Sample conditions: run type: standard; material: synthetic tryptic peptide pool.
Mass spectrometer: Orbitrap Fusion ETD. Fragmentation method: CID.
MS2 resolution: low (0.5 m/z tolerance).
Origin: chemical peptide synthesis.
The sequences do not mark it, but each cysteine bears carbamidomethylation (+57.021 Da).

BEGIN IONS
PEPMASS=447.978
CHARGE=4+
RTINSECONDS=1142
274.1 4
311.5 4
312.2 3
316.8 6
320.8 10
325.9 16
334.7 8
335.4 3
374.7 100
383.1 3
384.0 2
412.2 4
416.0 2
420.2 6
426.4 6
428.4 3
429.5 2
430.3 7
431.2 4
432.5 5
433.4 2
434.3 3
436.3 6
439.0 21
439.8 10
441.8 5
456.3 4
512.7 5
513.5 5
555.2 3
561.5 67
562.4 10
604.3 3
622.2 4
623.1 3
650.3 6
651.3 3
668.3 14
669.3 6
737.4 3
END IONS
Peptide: TQHTSLPLSKAPENEH, high, 90%
Modified residues: none | Intensity explained: 55% | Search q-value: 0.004 | Precursor neutral mass: 1787.883 Da | Cleavage: one end was not made by the enzyme
Peaks accounted for:
y8++ 456.3
y10++ +PL 561.5
y10+++ 374.7
b5 555.2
b6 +L 668.3
b6-H2O++ 325.9
b6 13C 669.3